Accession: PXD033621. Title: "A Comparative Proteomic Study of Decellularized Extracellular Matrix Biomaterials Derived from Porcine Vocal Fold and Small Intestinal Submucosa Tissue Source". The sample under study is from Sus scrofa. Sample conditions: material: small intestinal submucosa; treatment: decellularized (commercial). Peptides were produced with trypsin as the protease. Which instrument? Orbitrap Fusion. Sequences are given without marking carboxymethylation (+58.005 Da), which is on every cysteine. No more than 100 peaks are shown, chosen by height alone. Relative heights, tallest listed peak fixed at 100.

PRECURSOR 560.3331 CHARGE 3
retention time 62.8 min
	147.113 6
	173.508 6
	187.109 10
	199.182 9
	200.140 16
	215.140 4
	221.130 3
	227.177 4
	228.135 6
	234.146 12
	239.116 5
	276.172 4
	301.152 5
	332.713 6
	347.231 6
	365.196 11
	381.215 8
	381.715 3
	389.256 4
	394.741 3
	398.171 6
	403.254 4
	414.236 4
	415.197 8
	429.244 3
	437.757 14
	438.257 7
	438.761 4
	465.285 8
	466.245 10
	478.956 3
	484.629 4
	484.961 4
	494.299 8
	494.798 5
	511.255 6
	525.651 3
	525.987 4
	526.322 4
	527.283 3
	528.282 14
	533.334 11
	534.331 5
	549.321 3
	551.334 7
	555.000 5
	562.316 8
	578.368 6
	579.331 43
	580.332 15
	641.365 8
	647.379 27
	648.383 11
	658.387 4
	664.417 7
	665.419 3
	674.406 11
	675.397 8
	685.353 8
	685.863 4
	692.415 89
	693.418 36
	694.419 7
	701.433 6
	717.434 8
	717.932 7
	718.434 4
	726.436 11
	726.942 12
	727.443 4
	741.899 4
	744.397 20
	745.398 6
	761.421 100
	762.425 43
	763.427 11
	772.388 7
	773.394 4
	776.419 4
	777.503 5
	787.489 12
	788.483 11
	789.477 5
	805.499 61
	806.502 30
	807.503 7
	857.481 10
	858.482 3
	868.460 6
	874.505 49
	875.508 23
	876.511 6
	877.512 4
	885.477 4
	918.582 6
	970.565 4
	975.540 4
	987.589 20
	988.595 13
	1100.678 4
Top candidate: HLTLNLLSKEIELR [probable, 90%]
Modifications: none
Molecular formula: C75H131N21O22
Calculated mass: 1677.9778 Da
Precursor mass error: -0.2 ppm
Intensity explained: 48%
Backbone bonds with an ion: 4 of 13
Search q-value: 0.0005
Residues whose order the peaks leave open: H1-L4, S8-R14
Assignments: 874.505 (y7), 437.757 (y7++), 987.589 (y8), 494.299 (y8++), 1100.678 (y9), 465.285 (b4), 579.331 (b5), 692.415 (b6), 805.499 (b7), 403.254 (b7++), 641.365 (y5-H2O), 857.481 (y7-NH3), 429.244 (y7-NH3++), 970.565 (y8-NH3), 674.406 (b6-H2O), 787.489 (b7-H2O), 394.741 (b7-NH3++), 551.334 (a5), 664.417 (a6), 777.503 (a7), 438.257 (y7++ isotope), 438.761 (y7++ 2nd isotope), 494.798 (y8++ isotope), 580.332 (b5 isotope), 665.419 (a6 isotope), 693.418 (b6 isotope), 694.419 (b6 2nd isotope), 806.502 (b7 isotope), 807.503 (b7 2nd isotope), 858.482 (y7-NH3 isotope), 875.508 (y7 isotope), 876.511 (y7 2nd isotope), 877.512 (y7 3rd isotope), 988.595 (y8 isotope)